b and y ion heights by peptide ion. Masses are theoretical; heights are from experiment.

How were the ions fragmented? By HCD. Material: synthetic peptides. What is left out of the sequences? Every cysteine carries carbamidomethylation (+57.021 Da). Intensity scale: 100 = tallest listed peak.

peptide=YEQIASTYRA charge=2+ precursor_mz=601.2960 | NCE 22
246.156  4.9 y(2)
293.113  52.9 b(2)
299.153  0.3 y(5)^2
334.672  1.6 y(6)^2
409.219  10.4 y(3)
421.172  79.3 b(3)
455.243  42.7 y(8)^2
510.267  16.5 y(4)
519.764  5.9 y(9)^2
534.256  30.4 b(4)
556.772  19.8 b(9)^2
597.299  66.3 y(5)
605.293  22.9 b(5)
668.336  100.0 y(6)
692.325  3.9 b(6)
781.420  43.6 y(7)
793.373  0.8 b(7)
909.479  39.2 y(8)
956.436  0.4 b(8)
1038.521  3.0 y(9)

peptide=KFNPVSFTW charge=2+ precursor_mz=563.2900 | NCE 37
205.097  100.0 y(1)
276.171  5.5 b(2)
306.145  60.8 y(2)
390.214  28.2 b(3)
487.266  7.5 b(4)
586.335  15.1 b(5)
673.367  16.7 b(6)
736.366  2.8 y(6)
820.435  17.8 b(7)
921.483  7.6 b(8)

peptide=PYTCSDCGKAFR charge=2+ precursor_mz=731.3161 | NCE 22
175.119  14.0 y(1)
261.123  30.6 b(2)
322.187  5.8 y(2)
362.171  22.5 b(3)
393.224  18.7 y(3)
522.202  8.0 b(4)
578.341  6.4 y(5)
601.258  100.0 y(10)^2
682.790  28.4 y(11)^2
724.261  30.7 b(6)
738.372  41.0 y(6)
853.398  10.5 y(7)
940.431  22.5 y(8)
1069.408  16.6 b(9)
1100.461  28.3 y(9)
1140.445  5.9 b(10)
1201.509  48.8 y(10)
1287.513  12.2 b(11)
1364.572  8.4 y(11)

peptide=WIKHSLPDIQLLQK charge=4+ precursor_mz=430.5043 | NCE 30
147.113  34.5 y(1)
275.171  20.5 y(2)
300.171  3.5 b(2)
383.224  4.3 b(6)^2
388.255  31.9 y(3)
489.264  100.0 b(8)^2
501.340  57.3 y(4)
545.806  20.4 b(9)^2
629.398  5.6 y(5)
765.441  31.7 b(6)
977.520  6.1 b(8)

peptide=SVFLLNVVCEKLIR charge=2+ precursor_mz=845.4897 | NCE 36
175.119  21.2 y(1)
187.108  48.1 b(2)
288.203  6.2 y(2)
334.176  91.3 b(3)
401.287  6.9 y(3)
447.260  22.5 b(4)
459.266  4.8 y(7)^2
508.800  2.1 y(8)^2
529.382  14.8 y(4)
560.344  2.2 b(5)
565.821  2.6 y(9)^2
622.363  6.2 y(10)^2
658.425  7.4 y(5)
752.439  2.1 y(12)^2
818.455  35.1 y(6)
917.524  82.5 y(7)
1016.592  38.5 y(8)
1130.635  100.0 y(9)
1243.719  64.1 y(10)
1356.803  17.0 y(11)
1503.872  5.2 y(12)

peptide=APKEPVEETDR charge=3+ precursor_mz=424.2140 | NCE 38
169.097  24.0 b(2)
175.119  96.9 y(1)
290.146  22.7 y(2)
297.192  11.9 b(3)
391.194  64.0 y(3)
426.235  51.3 b(4)
520.236  65.7 y(4)
523.287  14.6 b(5)
622.356  7.4 b(6)
649.279  100.0 y(5)
845.400  37.7 y(7)
974.443  13.2 y(8)

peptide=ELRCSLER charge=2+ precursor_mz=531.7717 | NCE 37
175.119  79.9 y(1)
243.134  4.7 b(2)
304.162  10.0 y(2)
323.652  0.7 b(5)^2
332.658  1.7 y(5)^2
380.195  0.6 b(6)^2
399.235  9.0 b(3)
410.708  6.3 y(6)^2
417.246  10.6 y(3)
467.250  100.0 y(7)^2
504.278  26.9 y(4)
559.266  2.5 b(4)
646.298  21.3 b(5)
664.308  56.1 y(5)
759.382  23.8 b(6)
820.409  0.4 y(6)
888.424  32.4 b(7)

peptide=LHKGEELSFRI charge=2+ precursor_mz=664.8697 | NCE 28
251.150  95.5 b(2)
379.245  11.1 b(3)
539.798  30.8 y(9)^2
599.322  9.3 b(10)^2
608.328  67.6 y(10)^2
893.473  7.0 y(7)
950.494  91.2 y(8)
1078.589  100.0 y(9)

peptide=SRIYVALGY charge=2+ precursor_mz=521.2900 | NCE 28
182.081  72.6 y(1)
239.103  78.8 y(2)
244.140  1.4 b(2)
345.700  6.7 b(6)^2
352.187  10.2 y(3)
357.224  1.5 b(3)
402.242  1.5 b(7)^2
423.224  2.2 y(4)
520.288  3.9 b(4)
619.356  20.1 b(5)
685.356  4.8 y(6)
690.393  74.2 b(6)
803.477  100.0 b(7)
860.499  67.1 b(8)

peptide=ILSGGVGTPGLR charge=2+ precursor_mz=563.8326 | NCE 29
175.119  9.6 y(1)
227.175  67.0 b(2)
314.207  10.8 b(3)
428.250  3.4 b(5)
442.277  21.4 y(4)
450.749  4.0 y(10)^2
507.291  9.4 y(11)^2
527.319  6.5 b(6)
543.325  5.5 y(5)
584.340  1.9 b(7)
600.346  51.5 y(6)
699.415  9.1 y(7)
756.436  10.9 y(8)
813.458  19.0 y(9)
900.490  100.0 y(10)
1013.574  7.8 y(11)

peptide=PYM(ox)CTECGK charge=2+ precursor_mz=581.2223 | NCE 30
147.113  37.2 y(1)
204.134  30.1 y(2)
261.123  47.2 b(2)
364.165  43.2 y(3)
408.159  26.3 b(3)
532.696  43.7 y(8)^2
594.255  28.5 y(5)
754.286  38.2 y(6)
901.321  100.0 y(7)
1064.385  80.2 y(8)

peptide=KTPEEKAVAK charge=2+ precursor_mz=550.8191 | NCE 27
147.113  83.5 y(1)
218.150  65.2 y(2)
442.248  6.3 b(8)^2
774.436  10.9 y(7)
883.488  100.0 b(8)
954.525  50.7 b(9)
972.536  23.9 y(9)

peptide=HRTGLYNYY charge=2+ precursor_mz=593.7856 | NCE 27
182.081  10.8 y(1)
283.164  1.2 b(5)^2
294.167  7.9 b(2)
345.145  21.9 y(2)
364.696  8.3 b(6)^2
395.215  1.0 b(3)
421.717  100.0 b(7)^2
452.236  1.5 b(4)
459.187  2.1 y(3)
503.249  54.6 b(8)^2
565.320  11.3 b(5)
622.251  0.8 y(4)
728.384  15.8 b(6)
842.427  41.7 b(7)
893.404  1.0 y(7)
1005.490  7.5 b(8)
1049.505  2.2 y(8)

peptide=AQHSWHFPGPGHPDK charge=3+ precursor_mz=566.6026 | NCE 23
147.113  11.6 y(1)
200.103  13.3 b(2)
354.177  3.9 y(7)^2
359.193  11.5 y(3)
374.170  33.2 b(6)^2
402.704  64.6 y(8)^2
447.704  100.0 b(7)^2
476.238  21.5 y(9)^2
544.767  5.0 y(10)^2
637.807  3.9 y(11)^2
650.326  5.2 y(6)
670.308  14.0 b(12)^2
681.323  14.2 y(12)^2
707.347  5.5 y(7)
747.332  21.0 b(6)
749.852  66.4 y(13)^2
804.400  88.5 y(8)
894.401  23.4 b(7)